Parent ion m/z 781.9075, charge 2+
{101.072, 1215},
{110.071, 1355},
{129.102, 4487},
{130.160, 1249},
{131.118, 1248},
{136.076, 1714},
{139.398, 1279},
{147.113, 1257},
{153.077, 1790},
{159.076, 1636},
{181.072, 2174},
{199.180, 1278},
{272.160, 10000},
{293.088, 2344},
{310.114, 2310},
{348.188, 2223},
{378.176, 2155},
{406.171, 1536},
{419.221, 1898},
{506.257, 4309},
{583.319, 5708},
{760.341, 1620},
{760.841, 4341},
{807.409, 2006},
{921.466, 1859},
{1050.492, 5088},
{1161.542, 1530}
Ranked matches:
1) SAILQENSTLSASNK 99%
Mods: none
Molecular formula: C64H111N19O26
Calculated monoisotopic mass: 1561.7948 Da
Precursor error: +3.6 ppm
Matched intensity: 54%
Protein's organism: Homo sapiens
Measured neutral mass: 1561.800 Da
Peak identities: [(147.113, "y1"), (348.188, "y3"), (419.221, "y4"), (506.257, "y5"), (807.409, "y8"), (921.466, "y9"), (1050.492, "y10"), (159.076, "b2"), (272.160, "b3"), (129.102, "y1-18"), (1161.542, "y11-17"), (101.072, "imm(Q)")]

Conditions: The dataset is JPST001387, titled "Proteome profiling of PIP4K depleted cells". The specimen is from Homo sapiens. The sample: strain: U2OS; material: cells. Proteolysis: trypsin. Acquisition was done on Q Exactive.